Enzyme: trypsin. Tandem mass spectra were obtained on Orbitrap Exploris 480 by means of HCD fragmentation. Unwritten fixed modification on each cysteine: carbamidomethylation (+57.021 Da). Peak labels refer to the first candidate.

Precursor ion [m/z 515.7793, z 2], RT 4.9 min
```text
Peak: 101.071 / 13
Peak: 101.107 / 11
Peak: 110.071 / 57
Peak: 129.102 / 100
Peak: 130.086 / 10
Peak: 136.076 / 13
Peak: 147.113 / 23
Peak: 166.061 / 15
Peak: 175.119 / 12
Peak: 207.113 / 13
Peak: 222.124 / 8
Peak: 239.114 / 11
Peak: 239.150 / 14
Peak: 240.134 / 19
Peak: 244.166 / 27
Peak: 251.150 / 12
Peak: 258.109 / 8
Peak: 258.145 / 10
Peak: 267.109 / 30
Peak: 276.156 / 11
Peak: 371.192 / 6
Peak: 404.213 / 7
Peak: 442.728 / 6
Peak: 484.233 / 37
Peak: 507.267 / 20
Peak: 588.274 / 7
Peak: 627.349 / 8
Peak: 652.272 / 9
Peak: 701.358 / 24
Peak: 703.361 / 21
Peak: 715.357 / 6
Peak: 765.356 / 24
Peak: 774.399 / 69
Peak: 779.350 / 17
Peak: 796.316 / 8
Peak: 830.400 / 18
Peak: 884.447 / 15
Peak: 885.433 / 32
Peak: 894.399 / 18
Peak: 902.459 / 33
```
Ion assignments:
- 147.113: y1
- 276.156: y2
- 404.213: y3
- 703.361: y6
- 774.399: y7
- 902.459: y8
- 627.349: b6
- 884.447: b8
- 442.728: b8^2
- 129.102: y1-H2O
- 130.086: y1-NH3
- 258.145: y2-H2O
- 885.433: y8-NH3
- 239.150: b2-H2O
- 240.134: b2-NH3
- 101.107: a1
- 507.267: parent-NH3^2
- 258.109: internal AGE
- 371.192: internal ELQ
- 101.071: Imm-Q
Plausible peptides:
1) KQAGELQEK (0.99)
Mods: none | Molecular formula: C43H75N13O16 | Error: -1.4 ppm | Bond coverage: 6 of 8 | Precursor neutral mass: 1029.544 Da | Termini: one end was not made by the enzyme | Residues the ladder does not order: G4-L6